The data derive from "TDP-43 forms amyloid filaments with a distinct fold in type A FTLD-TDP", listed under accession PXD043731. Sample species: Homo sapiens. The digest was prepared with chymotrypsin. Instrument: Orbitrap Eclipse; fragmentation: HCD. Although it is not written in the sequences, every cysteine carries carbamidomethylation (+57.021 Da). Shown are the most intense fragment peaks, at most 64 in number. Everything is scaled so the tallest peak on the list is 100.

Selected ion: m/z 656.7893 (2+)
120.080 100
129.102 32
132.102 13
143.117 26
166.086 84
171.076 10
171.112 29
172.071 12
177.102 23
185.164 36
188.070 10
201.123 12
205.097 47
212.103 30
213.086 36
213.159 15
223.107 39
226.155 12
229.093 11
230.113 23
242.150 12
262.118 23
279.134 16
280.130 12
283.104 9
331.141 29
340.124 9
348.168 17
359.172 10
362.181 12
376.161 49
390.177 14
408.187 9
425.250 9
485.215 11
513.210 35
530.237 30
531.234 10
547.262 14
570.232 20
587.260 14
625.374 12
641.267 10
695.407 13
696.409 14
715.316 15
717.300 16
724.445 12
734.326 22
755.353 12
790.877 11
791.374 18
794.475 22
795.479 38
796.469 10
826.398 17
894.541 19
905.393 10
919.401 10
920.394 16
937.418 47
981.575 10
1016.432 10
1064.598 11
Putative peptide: FGGNPGGFGNQGGF (firm, 99%)
Modified residues: none; Chemical formula: C59H77N17O18; Error: +0.6 ppm; Source protein: TAR DNA-binding protein 43 (TARDBP, Q13148); Position in protein: 276-289; Species: Homo sapiens; Specificity: one end was not made by the enzyme; Order not fixed by the main ion series: F1-G2, P5-G6, G9-N10
Annotation:
  166.086 y_1
  223.107 y_2
  280.130 y_3
  408.187 y_4
  937.418 y_10
  205.097 b_2
  262.118 b_3
  376.161 b_4
  530.237 b_6
  587.260 b_7
  734.326 b_8
  905.393 b_10
  390.177 y_4-H2O
  920.394 y_10-NH3
  513.210 b_6-NH3
  570.232 b_7-NH3
  717.300 b_8-NH3
  1016.432 b_11-NH3
  177.102 a_2
  348.168 a_4
  172.071 int. GN
  212.103 int. NP
  229.093 int. GGN
  359.172 int. PGGF
  120.080 F immonium